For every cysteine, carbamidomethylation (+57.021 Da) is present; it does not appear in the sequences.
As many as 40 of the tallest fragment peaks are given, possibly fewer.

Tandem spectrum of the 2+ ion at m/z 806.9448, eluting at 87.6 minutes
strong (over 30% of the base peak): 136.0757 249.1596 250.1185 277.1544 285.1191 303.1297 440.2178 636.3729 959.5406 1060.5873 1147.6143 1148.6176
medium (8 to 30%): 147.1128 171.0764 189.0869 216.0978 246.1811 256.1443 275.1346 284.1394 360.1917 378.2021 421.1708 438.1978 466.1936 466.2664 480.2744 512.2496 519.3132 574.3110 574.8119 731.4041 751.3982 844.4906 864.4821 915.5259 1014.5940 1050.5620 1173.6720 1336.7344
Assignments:
b(2)+	277.1544
a(2)+	249.1596
imm(Y)	136.0757
y(9)+	959.5406
b(3)+	440.2178
y(10)+	1060.5873
internal YLT	378.2021
b(6)+	751.3982
y(11)+	1173.6720
internal YLT-H2O	360.1917
y(1)+	147.1128
y(12)+	1336.7344
y(9)++	480.2744
y(5)+	519.3132
Peptide call: YLYLTPETLSTLAK (99%)
PTMs: none
Elemental formula: C76H121N15O23
Monoisotopic mass: 1611.8760 Da
Precursor error: -0.6 ppm
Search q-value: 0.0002
Protein: Acetyl CoA carboxylase (A0A0F7SL53)
Taxon: Phaffia rhodozyma
Residues the ladder does not order: Y1-L2, E7-L9, S10-A13
Probable second peptide in the scan: STNYPWLDGLGYVK [z=2] - b(2)+ 189.0869, y(2)+ 246.1811, b(3)+ 303.1297, b(4)+ 466.1936, y(4)+ 466.2664, y(6)+ 636.3729, y(8)+ 864.4821, y(9)+ 1050.5620, y(10)+ 1147.6143

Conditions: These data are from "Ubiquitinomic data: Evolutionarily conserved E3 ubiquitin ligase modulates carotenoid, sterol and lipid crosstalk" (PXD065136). The sample was taken from Phaffia rhodozyma. Sample conditions: strain: CBS 6938; genotype: wild type; material: cells; time: 12 h culture; extract: K-ε-GG ubiquitin remnant peptide enrichment. Digestion protease: trypsin. Instrument used: Q Exactive HF-X. Fragmentation used: HCD.